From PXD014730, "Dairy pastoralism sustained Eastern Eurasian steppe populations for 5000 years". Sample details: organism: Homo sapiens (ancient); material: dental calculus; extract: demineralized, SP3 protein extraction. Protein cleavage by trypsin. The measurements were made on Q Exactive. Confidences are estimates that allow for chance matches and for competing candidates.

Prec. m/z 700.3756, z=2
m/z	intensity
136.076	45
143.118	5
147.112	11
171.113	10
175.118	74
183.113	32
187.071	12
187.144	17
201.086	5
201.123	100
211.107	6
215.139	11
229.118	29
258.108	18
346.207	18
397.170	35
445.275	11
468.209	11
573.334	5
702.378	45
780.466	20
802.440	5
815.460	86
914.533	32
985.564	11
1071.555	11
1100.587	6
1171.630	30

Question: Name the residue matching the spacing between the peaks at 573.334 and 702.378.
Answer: Taking the difference yields 129.044, in agreement with glutamate (E), residue mass 129.043.

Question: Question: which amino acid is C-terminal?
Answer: It is lysine (K).

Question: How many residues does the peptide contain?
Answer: 14 residues in total.

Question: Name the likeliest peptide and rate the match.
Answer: EVADAVIEQVGAAK
Posterior probability: 99%

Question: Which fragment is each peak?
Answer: y1 +K = 147.11, y4 +GAA = 346.21, y5 +V = 445.28, y6 +Q = 573.33, y7 +E = 702.38, y8 +I = 815.46, y9 +V = 914.53, y10 +A = 985.56, y11 +D = 1100.59, y12 +A = 1171.63, b2 +EV = 229.12, b2-H2O = 211.11, b4-H2O = 397.17, b5-H2O = 468.21, a2 = 201.12, internal VA-CO = 143.12, internal VA = 171.11, internal AD = 187.07, internal EQ = 258.11

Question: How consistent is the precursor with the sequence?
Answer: From the calculated m/z, 700.3750, an error of +0.8 ppm follows.